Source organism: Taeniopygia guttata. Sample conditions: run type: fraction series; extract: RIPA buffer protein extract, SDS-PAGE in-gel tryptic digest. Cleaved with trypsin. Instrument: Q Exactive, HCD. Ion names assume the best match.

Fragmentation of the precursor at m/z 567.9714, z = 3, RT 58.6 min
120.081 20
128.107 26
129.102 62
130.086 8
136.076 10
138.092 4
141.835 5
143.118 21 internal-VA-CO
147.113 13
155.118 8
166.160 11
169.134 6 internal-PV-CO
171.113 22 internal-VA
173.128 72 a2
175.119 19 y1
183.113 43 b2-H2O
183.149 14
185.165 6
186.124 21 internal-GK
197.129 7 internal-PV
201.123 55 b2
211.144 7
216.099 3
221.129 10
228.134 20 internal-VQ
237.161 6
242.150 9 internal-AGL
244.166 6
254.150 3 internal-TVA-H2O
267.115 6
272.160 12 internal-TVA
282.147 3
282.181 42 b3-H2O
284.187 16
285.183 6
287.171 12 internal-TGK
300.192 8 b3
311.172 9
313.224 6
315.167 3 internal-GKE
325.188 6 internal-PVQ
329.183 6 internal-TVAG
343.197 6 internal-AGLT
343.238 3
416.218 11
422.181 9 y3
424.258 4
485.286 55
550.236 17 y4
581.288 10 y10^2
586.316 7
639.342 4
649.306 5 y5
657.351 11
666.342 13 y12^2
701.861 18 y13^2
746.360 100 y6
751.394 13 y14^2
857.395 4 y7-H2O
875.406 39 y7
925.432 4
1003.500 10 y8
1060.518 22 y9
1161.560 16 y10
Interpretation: VTVAGLTGKEPVQC[Carbamidomethyl]SR
Probability: 0.99
Not ruled out: n/a
Elemental formula: C71H124N22O24S | Error: +2.6 ppm | From protein: protein deglycase (PARK7, H0YWD3) | Position in protein: 71-86 | Observed mass: 1700.892 Da | Residues the ladder does not order: V1-T2, G5-L6, C14-S15